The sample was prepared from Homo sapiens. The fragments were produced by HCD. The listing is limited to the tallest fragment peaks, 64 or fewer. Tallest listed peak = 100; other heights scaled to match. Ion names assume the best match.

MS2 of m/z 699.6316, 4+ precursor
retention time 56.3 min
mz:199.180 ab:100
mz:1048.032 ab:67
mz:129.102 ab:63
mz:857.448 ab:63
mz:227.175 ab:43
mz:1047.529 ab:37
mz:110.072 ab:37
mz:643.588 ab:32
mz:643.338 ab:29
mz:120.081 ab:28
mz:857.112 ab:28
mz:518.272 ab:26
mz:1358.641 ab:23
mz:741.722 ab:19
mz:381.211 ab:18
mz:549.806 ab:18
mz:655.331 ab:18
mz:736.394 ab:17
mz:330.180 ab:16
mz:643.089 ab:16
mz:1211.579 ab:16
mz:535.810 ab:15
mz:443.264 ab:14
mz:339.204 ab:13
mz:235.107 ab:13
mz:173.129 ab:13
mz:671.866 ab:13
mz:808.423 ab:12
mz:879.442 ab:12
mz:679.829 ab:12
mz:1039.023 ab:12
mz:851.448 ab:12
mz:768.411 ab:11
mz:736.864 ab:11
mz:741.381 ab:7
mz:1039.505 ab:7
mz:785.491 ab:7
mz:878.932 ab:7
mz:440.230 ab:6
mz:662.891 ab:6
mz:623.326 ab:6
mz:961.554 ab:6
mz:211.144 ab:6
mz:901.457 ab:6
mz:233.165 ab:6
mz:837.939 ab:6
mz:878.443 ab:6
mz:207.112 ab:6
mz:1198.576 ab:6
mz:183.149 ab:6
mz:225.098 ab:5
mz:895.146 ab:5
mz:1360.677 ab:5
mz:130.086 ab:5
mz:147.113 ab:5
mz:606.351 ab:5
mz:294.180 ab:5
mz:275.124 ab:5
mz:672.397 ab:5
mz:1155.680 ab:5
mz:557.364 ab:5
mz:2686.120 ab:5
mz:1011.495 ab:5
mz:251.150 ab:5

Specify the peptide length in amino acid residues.
Its length is 23 residues.

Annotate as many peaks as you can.
y1 at 147.113, y2 at 294.180, y3 at 381.211, y4 at 518.272, y5 at 655.331, y6 at 768.411, y8 at 1011.495, y10 at 1211.579, y11 at 1358.641, y11^2+ at 679.829, y14^2+ at 878.443, y17^2+ at 1047.529, y18^3+ at 741.381, y21^3+ at 857.112, y21^4+ at 643.089, b2 at 227.175, b11^2+ at 662.891, y1-H2O at 129.102, y1-NH3 at 130.086, y7-NH3 at 879.442, y7-NH3^2+ at 440.230, y17-NH3^2+ at 1039.023, b4-H2O at 443.264, a2 at 199.180, internal-PL-CO at 183.149, internal-FS-CO at 207.112, internal-PL at 211.144, internal-HS at 225.098, internal-FS at 235.107, internal-HI at 251.150, internal-HH at 275.124, internal-PLQ at 339.204, internal-PLQFH at 623.326, immonium H at 110.072, immonium F at 120.081, y21^4+ iso1 at 643.338, y21^4+ iso2 at 643.588, y21^3+ iso1 at 857.448, y17^2+ iso1 at 1048.032

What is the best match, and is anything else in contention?
IIFSIKPLQFHIFAEDQLHHSFK
Est. probability: 99%